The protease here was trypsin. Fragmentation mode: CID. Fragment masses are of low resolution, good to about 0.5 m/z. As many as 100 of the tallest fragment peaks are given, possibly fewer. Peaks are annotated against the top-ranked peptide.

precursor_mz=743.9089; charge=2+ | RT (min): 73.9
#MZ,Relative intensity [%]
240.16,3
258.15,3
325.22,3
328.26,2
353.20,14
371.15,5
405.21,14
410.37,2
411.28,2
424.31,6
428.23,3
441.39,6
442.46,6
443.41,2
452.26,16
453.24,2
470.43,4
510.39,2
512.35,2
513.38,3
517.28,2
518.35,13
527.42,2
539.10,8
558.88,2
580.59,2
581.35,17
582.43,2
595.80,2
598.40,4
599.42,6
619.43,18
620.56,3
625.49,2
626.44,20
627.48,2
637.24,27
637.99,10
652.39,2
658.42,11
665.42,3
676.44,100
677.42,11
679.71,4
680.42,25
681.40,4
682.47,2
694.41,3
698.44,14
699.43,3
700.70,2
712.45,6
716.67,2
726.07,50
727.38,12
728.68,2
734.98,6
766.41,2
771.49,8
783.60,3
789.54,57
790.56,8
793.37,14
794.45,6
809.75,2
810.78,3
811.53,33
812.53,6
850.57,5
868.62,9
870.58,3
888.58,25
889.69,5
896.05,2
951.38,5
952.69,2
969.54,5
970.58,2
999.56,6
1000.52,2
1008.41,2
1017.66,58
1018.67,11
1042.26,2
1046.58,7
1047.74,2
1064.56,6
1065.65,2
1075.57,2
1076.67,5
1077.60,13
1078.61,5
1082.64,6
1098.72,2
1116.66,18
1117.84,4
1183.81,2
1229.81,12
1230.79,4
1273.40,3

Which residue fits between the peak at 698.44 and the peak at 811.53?
The residue matching the gap of 113.09 is leucine or isoleucine (L/I), residue mass 113.08.

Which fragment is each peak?
240.16 b2-H2O | 258.15 b2 | 353.20 b3-H2O | 405.21 y3 | 452.26 b4-H2O | 470.43 b4 | 518.35 y4 | 581.35 b5-H2O | 599.42 b5 | 619.43 y5 | 620.56 y5 isotope | 658.42 y6-H2O | 676.44 y6 | 677.42 y6 isotope | 680.42 b6-H2O | 698.44 b6 | 699.43 b6 isotope | 734.98 precursor-H2O++ | 771.49 y7-H2O | 789.54 y7 | 790.56 y7 isotope | 811.53 b7 | 812.53 b7 isotope | 850.57 b8-H2O | 868.62 b8 | 870.58 y8-H2O | 888.58 y8 | 889.69 y8 isotope | 969.54 b9 | 970.58 b9 isotope | 999.56 y9-H2O | 1017.66 y9 | 1018.67 y9 isotope | 1082.64 b10 | 1098.72 y10-H2O | 1116.66 y10 | 1117.84 y10 isotope | 1183.81 b11 | 1229.81 y11 | 1230.79 y11 isotope

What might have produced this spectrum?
{"EQLVEVLGTLTER": "99%"}

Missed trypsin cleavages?
Missed sites: 0.

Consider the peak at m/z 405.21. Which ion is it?
The ion at m/z 405.21 is y3, corresponding to the last 3 residues (TER), charge 1+.

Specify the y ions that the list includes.
y3, y4, y5, y6, y7, y8, y9, y10 and y11.